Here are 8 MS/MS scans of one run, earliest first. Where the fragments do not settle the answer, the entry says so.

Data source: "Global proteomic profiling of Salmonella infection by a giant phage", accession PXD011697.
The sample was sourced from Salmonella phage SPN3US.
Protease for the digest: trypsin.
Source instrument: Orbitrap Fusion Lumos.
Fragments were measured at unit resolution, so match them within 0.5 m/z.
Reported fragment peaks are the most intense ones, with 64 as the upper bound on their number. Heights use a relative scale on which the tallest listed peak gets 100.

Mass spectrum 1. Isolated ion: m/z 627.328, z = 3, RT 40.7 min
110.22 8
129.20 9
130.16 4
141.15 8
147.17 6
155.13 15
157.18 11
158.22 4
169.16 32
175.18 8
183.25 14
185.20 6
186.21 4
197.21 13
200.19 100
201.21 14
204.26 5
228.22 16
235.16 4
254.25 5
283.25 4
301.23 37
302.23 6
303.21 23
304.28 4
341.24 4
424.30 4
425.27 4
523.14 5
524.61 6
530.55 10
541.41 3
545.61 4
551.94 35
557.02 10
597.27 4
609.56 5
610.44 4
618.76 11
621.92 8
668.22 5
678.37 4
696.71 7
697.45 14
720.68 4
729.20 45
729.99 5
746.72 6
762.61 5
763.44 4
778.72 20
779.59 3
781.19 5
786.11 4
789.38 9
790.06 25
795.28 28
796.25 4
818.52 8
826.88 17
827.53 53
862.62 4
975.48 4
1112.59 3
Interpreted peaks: 147.17 is y1; 204.26 is y2; 301.23 is y3; 975.48 is y8; 1112.59 is y9; 557.02 is y9++; 729.20 is y13++; 778.72 is y14++; 826.88 is y15++; 551.94 is y15+++; 228.22 is b2; 424.30 is b4; 129.20 is y1-H2O; 283.25 is y3-H2O; 200.19 is a2; 110.22 is imm(H)
Putative peptide: NIPVGSTVHNVEM(ox)K(cam)PGK
Est. probability: 0.70
Not ruled out: anything else (confidence 0.30)

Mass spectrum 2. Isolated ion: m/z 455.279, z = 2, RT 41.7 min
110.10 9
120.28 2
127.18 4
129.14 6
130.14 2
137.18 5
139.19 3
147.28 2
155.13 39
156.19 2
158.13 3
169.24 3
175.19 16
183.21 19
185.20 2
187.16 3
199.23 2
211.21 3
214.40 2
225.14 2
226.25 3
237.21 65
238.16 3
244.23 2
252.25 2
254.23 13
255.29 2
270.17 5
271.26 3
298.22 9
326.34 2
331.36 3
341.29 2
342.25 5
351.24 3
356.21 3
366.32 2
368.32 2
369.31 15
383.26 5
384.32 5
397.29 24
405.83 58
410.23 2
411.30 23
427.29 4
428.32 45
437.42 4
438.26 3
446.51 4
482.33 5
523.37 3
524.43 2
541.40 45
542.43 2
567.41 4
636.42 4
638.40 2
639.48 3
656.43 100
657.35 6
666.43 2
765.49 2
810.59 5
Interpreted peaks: nothing assigned
Putative peptide: no confident match

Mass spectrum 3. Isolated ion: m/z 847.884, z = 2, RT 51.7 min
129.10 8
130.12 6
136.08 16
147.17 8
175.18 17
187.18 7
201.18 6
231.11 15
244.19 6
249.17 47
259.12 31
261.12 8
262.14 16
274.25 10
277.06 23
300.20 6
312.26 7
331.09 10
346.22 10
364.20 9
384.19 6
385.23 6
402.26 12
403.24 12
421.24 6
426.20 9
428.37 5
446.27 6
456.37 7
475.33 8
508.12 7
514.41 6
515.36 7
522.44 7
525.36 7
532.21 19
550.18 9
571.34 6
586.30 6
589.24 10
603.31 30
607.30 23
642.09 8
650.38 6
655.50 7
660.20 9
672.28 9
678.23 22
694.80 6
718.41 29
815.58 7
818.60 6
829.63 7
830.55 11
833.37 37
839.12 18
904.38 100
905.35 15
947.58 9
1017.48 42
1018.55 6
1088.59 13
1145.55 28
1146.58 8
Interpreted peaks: 175.18 is y1; 262.14 is y2; 475.33 is y4; 603.31 is y6; 718.41 is y7; 833.37 is y8; 904.38 is y9; 1017.48 is y10; 1088.59 is y11; 1145.55 is y12; 277.06 is b2; 364.20 is b3; 421.24 is b4; 550.18 is b5; 607.30 is b6; 678.23 is b7; 244.19 is y2-H2O; 514.41 is y5-H2O; 515.36 is y5-NH3; 586.30 is y6-NH3; 259.12 is b2-H2O; 346.22 is b3-H2O; 589.24 is b6-H2O; 660.20 is b7-H2O; 249.17 is a2; 650.38 is a7; 532.21 is b5-H2O or y5; 839.12 is p-H2O++; 136.08 is imm(Y); 905.35 is y9 iso1; 1018.55 is y10 iso1; 1146.58 is y12 iso1
Putative peptide: (ac)-AYSGEGAIADDAGNVSR
Est. probability: 0.85
Not ruled out: anything else (confidence 0.15)
Mods: acetylation on the N-terminus
Chemical formula: C69H107N21O29
Intensity explained: 72%

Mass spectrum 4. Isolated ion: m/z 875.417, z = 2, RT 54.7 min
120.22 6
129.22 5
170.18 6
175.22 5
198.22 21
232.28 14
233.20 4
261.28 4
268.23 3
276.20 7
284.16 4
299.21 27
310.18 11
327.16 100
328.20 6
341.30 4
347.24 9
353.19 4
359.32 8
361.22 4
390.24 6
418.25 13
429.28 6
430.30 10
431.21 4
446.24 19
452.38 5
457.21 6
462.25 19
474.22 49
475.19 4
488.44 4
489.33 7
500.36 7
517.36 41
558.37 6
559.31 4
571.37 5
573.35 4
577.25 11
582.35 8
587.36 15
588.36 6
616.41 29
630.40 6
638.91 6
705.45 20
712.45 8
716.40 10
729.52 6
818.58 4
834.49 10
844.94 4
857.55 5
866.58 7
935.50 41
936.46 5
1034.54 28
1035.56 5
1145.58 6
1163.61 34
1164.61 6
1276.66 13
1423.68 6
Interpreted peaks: 175.22 is y1; 232.28 is y2; 361.22 is y3; 462.25 is y4; 577.25 is y5; 705.45 is y6; 834.49 is y7; 935.50 is y8; 1034.54 is y9; 1163.61 is y10; 582.35 is y10++; 1276.66 is y11; 638.91 is y11++; 1423.68 is y12; 712.45 is y12++; 198.22 is b2; 327.16 is b3; 474.22 is b4; 587.36 is b5; 716.40 is b6; 1145.58 is y10-H2O; 573.35 is y10-H2O++; 310.18 is b3-NH3; 457.21 is b4-NH3; 170.18 is a2; 299.21 is a3; 446.24 is a4; 866.58 is p-H2O++; 120.22 is imm(F); 475.19 is b4 iso1; 588.36 is b5 iso1; 936.46 is y8 iso1; 1035.56 is y9 iso1; 1164.61 is y10 iso1
Putative peptide: (+26)-NGEFIEVTEKDTEGR
Est. probability: 0.90
Mods: an acetaldehyde adduct on the N-terminus
Intensity explained: 70%

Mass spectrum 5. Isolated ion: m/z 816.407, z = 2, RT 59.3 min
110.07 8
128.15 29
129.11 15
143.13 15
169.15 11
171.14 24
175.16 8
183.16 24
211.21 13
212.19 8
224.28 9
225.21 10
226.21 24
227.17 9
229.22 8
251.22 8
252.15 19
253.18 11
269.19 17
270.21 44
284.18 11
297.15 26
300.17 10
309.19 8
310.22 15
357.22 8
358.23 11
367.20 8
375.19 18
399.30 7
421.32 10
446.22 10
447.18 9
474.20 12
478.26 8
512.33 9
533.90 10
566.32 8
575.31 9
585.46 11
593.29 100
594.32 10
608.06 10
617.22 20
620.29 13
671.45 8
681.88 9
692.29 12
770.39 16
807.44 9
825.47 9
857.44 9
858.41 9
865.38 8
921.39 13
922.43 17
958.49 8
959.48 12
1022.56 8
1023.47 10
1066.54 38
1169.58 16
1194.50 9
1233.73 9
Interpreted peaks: 175.16 is y1; 865.38 is y7; 922.43 is y8; 1023.47 is y9; 512.33 is y9++; 1233.73 is y11; 617.22 is y11++; 171.14 is b2; 284.18 is b3; 399.30 is b4; 478.26 is b5-H2O; 692.29 is b7-H2O; 143.13 is a2; 807.44 is p-H2O++
Putative peptide: VALDPLTGPM(ox)PYQ(deam)GR
Est. probability: 0.50
Not ruled out: anything else (confidence 0.50)

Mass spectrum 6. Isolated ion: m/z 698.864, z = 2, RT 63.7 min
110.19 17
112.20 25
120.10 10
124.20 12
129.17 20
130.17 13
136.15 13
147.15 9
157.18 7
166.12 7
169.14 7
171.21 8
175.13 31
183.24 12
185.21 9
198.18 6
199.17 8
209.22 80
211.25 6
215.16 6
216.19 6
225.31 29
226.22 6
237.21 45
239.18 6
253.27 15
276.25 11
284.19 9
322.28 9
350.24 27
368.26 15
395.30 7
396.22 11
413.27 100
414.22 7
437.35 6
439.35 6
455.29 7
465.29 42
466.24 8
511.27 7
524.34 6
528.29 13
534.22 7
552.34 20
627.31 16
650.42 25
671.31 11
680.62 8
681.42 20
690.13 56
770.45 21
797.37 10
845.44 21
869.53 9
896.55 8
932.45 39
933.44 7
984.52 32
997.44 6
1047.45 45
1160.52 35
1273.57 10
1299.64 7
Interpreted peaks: 175.13 is y1; 276.25 is y2; 413.27 is y3; 528.29 is y4; 627.31 is y5; 845.44 is y7; 932.45 is y8; 1047.45 is y9; 1160.52 is y10; 1273.57 is y11; 124.20 is b1; 237.21 is b2; 350.24 is b3; 465.29 is b4; 552.34 is b5; 770.45 is b7; 869.53 is b8; 984.52 is b9; 157.18 is y1-H2O; 395.30 is y3-H2O; 396.22 is y3-NH3; 511.27 is y4-NH3; 534.22 is b5-H2O; 681.42 is b6-H2O; 209.22 is a2; 322.28 is a3; 437.35 is a4; 690.13 is p-H2O++; 110.19 is imm(H); 120.10 is imm(F); 414.22 is y3 iso1; 466.24 is b4 iso1; 933.44 is y8 iso1
Putative peptide: (+26)-PLLDSFAVDHTR
Est. probability: 0.80
Not ruled out: anything else (confidence 0.20)

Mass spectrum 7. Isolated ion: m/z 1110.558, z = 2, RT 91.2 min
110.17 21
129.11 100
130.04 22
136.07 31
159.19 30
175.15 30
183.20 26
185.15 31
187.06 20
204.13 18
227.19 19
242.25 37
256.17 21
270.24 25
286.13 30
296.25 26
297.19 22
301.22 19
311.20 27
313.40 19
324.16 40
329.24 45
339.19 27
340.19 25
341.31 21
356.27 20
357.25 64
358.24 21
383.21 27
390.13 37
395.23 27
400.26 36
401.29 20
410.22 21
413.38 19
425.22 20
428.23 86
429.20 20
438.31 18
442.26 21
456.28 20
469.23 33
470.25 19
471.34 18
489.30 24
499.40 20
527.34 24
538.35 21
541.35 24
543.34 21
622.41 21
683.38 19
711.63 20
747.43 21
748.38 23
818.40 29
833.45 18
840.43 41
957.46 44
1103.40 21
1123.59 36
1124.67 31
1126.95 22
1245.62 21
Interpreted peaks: 175.15 is y1; 489.30 is y4; 747.43 is y6; 818.40 is y7; 187.06 is b2; 286.13 is b3; 357.25 is b4; 428.23 is b5; 541.35 is b6; 339.19 is b4-H2O; 410.22 is b5-H2O; 159.19 is a2; 329.24 is a4; 400.26 is a5; 429.20 is b5 iso1
Putative peptide: DAVAALPGFQFGNIAEENLSR as its M+1 isotope
Est. probability: 0.45
Not ruled out: DAVAALPGFQFGN(deam)IAEENLSR (confidence 0.40); anything else (confidence 0.15)
Deamidation and a 13C precursor both add about 1 Da.

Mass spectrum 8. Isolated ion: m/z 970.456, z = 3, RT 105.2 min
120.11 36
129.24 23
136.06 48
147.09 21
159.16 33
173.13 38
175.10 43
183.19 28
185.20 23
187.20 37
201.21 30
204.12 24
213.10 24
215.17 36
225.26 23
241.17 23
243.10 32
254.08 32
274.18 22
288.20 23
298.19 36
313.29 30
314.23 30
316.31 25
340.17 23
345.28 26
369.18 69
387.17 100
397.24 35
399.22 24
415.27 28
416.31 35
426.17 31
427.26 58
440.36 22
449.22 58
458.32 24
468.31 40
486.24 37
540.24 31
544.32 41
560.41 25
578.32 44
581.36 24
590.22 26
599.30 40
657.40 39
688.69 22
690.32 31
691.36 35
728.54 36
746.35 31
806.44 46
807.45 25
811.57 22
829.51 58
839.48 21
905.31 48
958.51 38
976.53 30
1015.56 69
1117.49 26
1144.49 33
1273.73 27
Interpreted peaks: 175.10 is y1; 274.18 is y2; 345.28 is y3; 173.13 is y3++; 416.31 is y4; 544.32 is y5; 657.40 is y6; 728.54 is y7; 829.51 is y8; 415.27 is y8++; 958.51 is y9; 1015.56 is y10; 1144.49 is y11; 1273.73 is y12; 387.17 is b3; 243.10 is b4++; 599.30 is b5; 746.35 is b6; 590.22 is b9++; 690.32 is b11++; 976.53 is b17++; 399.22 is y4-NH3; 811.57 is y8-H2O; 369.18 is b3-H2O; 581.36 is b9-H2O++ or b5-H2O; 120.11 is imm(F)
Putative peptide: RDDPDFW(diox)QSVTGSIEEGETALQAAVR
Est. probability: 0.85
Not ruled out: anything else (confidence 0.15)
Mods: dioxidation on W7
Chemical formula: C123H189N35O47
Intensity explained: 45%